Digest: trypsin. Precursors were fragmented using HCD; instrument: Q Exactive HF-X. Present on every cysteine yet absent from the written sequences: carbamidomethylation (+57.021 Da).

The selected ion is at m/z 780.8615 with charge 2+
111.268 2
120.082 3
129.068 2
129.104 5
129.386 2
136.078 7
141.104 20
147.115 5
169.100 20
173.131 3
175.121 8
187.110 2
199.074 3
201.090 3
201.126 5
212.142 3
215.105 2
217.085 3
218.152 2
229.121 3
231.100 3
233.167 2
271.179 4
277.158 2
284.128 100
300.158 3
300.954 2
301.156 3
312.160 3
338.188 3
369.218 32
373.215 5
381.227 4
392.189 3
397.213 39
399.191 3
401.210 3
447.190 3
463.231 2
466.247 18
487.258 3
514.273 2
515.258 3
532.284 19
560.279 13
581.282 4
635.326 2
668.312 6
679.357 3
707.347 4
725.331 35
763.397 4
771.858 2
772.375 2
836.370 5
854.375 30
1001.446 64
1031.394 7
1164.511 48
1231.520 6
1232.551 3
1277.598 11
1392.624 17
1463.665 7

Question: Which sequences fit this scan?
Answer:
  PADLYFEGSDQYR (99%)

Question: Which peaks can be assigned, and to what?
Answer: {"immonium F": 120.082, "immonium Y": 136.078, "a2": 141.104, "b2": 169.100, "y1": 175.121, "int DL-CO": 201.126, "int DL": 229.121, "int LY": 277.158, "b3": 284.128, "int ADL": 300.158, "y2": 338.188, "a4": 369.218, "int DLY": 392.189, "b4": 397.213, "y3": 466.247, "a5": 532.284, "b5": 560.279, "y5": 668.312, "a6": 679.357, "b6": 707.347, "y6": 725.331, "precursor-H2O++": 771.858, "y7-H2O": 836.370, "y7": 854.375, "y8": 1001.446, "y9": 1164.511, "y10": 1277.598, "y11": 1392.624, "y12": 1463.665}

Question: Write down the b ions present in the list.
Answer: b2, b3, b4, b5 and b6.

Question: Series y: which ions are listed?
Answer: y1, y2, y3, y5, y6, y7, y8, y9, y10, y11 and y12.

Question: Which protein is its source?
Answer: Isoleucine--tRNA ligase (ileS, A0A1D2JR27, Brochothrix thermosphacta), residues 546 to 558.

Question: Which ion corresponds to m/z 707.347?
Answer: The signal at m/z 707.347 corresponds to b6, namely the first 6 residues (PADLYF), charge 1+.